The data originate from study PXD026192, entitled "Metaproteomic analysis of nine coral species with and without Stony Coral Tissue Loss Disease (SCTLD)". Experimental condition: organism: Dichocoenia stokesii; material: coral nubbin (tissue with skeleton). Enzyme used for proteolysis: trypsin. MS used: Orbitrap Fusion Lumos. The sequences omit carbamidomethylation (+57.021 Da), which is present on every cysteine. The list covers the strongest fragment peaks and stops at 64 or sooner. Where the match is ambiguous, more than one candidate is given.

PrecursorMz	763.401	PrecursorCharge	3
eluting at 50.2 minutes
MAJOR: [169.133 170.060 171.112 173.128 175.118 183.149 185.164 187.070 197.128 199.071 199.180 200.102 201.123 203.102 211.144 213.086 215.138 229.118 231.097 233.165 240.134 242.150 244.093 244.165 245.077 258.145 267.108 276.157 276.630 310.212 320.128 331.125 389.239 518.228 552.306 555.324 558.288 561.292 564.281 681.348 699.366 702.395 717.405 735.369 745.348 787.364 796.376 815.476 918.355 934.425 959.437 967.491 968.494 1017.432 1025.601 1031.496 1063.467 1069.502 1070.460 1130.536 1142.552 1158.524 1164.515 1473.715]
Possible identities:
1. FIKANQLPLVTEFNDENAPK 90%
Modified residues: none | Molecular formula: C104H162N26O32 | Calculated mass: 2287.1848 Da | Explained intensity: 24% | Bond coverage: 8 of 19 | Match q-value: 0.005 | Termini: one end was not made by the enzyme
Assigned peaks:
- 244.165: y2
- 558.288: y5
- 787.364: y7
- 934.425: y8
- 1063.467: y9
- 1164.515: y10
- 1473.715: y13
- 702.395: b6
- 815.476: b7
- 233.165: a2
- 310.212: internal PLV